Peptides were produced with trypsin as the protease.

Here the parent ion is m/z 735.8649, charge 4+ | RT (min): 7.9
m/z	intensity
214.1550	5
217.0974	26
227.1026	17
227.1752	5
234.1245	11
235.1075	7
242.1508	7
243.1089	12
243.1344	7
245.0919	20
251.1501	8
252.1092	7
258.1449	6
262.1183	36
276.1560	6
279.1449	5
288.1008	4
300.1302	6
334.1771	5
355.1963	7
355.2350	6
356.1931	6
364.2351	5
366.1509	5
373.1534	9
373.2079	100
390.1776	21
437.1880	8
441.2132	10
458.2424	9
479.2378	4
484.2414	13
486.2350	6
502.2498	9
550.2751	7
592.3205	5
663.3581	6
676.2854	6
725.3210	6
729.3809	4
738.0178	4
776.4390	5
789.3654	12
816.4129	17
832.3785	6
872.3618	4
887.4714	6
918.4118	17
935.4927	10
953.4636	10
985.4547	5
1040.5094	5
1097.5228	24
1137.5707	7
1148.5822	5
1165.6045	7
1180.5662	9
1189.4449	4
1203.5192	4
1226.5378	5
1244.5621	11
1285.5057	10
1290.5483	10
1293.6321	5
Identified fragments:
y2: 276.1560
y3: 373.2079
y4: 502.2498
y6: 729.3809
y7: 816.4129
y8: 953.4636
y9: 1040.5094
y10: 1097.5228
y11: 1244.5621
b2: 262.1183
b3: 390.1776
b10: 1165.6045
b20³⁺: 738.0178
y2-H2O: 258.1449
y3-H2O: 355.1963
y4-H2O: 484.2414
y6-H2O²⁺: 356.1931
y11-CH4SO: 1180.5662
y11-H2O: 1226.5378
b2-NH3: 245.0919
b3-NH3: 373.1534
b4-NH3: 486.2350
b10-NH3: 1148.5822
a2: 234.1245
int(QL-CO): 214.1550
int(EP): 227.1026
int(LL): 227.1752
int(QL): 242.1508
int(NQ): 243.1089
int(IE): 243.1344
int(IH): 251.1501
int(HN): 252.1092
int(NNA): 300.1302
int(QLL): 355.2350
int(LIH): 364.2351
int(HNN): 366.1509
int(HNNA): 437.1880
int(IHNN): 479.2378
ID: FNQLLIHNNALSSMLM(+15.99)GSHSNIEPEK - strong, 85% or FNQLLIHNNALSSM(+15.99)LMGSHSNIEPEK - very weak, 5%
Mods: oxidation on M16
Formula: C126H202N36O41S2
Monoisotopic mass: 2939.4270 Da
Matched intensity: 70%
Taxon: Helicobacter pylori
Measured neutral mass: 2939.430 Da
Stretches of unproven order: F1-N2, L4-A10, L11-L15, N21-I22, E25-K26